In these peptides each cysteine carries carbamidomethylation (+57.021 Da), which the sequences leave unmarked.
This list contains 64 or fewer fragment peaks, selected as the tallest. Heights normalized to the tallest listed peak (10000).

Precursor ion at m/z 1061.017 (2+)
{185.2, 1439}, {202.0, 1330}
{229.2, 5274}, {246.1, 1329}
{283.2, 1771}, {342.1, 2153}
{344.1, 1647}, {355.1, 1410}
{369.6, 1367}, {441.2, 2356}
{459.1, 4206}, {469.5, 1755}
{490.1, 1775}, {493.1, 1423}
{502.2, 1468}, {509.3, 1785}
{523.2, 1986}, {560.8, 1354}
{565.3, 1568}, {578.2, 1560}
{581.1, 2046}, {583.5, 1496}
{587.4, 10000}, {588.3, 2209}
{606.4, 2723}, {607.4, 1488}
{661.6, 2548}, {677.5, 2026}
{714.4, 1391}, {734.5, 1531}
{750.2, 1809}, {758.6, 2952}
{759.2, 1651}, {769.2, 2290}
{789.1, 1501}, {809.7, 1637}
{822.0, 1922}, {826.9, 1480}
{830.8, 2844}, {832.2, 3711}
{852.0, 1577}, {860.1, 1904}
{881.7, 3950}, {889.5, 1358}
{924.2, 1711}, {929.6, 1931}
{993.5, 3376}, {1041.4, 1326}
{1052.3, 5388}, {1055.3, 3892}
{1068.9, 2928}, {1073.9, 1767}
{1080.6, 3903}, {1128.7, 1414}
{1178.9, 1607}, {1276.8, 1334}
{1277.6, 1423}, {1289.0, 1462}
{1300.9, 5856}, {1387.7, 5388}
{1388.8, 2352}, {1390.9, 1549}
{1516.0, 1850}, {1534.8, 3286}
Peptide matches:
#1 DIDDFKSGYSYTAAPMIVK, probability 99%
Molecular formula: C96H145N21O31S
Calculated mass: 2120.0136 Da
Matched intensity: 48%
Bonds covered: 10 of 18
Annotated peaks:
{185.2, 1439} ?, {202.0, 1330} ?
{229.2, 5274} b2, {246.1, 1329} y2
{283.2, 1771} ?, {342.1, 2153} ?
{344.1, 1647} b3, {355.1, 1410} ?
{369.6, 1367} ?, {441.2, 2356} b4-18
{459.1, 4206} b4, {469.5, 1755} ?
{490.1, 1775} ?, {493.1, 1423} ?
{502.2, 1468} ?, {509.3, 1785} ?
{523.2, 1986} ?, {560.8, 1354} ?
{565.3, 1568} ?, {578.2, 1560} a5
{581.1, 2046} ?, {583.5, 1496} ?
{587.4, 10000} y5, {588.3, 2209} ?
{606.4, 2723} b5, {607.4, 1488} ?
{661.6, 2548} ?, {677.5, 2026} ?
{714.4, 1391} ?, {734.5, 1531} b6
{750.2, 1809} ?, {758.6, 2952} y14^2
{759.2, 1651} ?, {769.2, 2290} ?
{789.1, 1501} ?, {809.7, 1637} ?
{822.0, 1922} ?, {826.9, 1480} ?
{830.8, 2844} ?, {832.2, 3711} y15^2
{852.0, 1577} ?, {860.1, 1904} ?
{881.7, 3950} ?, {889.5, 1358} y16^2
{924.2, 1711} ?, {929.6, 1931} ?
{993.5, 3376} y9, {1041.4, 1326} b9
{1052.3, 5388} prec-18^2, {1055.3, 3892} ?
{1068.9, 2928} ?, {1073.9, 1767} ?
{1080.6, 3903} y10, {1128.7, 1414} b10
{1178.9, 1607} ?, {1276.8, 1334} ?
{1277.6, 1423} ?, {1289.0, 1462} ?
{1300.9, 5856} y12, {1387.7, 5388} y13
{1388.8, 2352} y13 13C, {1390.9, 1549} ?
{1516.0, 1850} y14, {1534.8, 3286} b14

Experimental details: Organism of origin: Methylorubrum extorquens PA1. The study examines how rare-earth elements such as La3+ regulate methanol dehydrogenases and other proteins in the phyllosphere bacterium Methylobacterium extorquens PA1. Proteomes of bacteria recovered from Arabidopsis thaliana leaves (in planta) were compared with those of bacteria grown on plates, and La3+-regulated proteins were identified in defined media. Sample conditions: strain: PA1; material: bacterial cells; setting: in planta (Arabidopsis thaliana phyllosphere). Proteolysis was carried out with trypsin. Fragmentation: HCD; instrument: Orbitrap Fusion. MS2 resolution: low (0.5 m/z tolerance).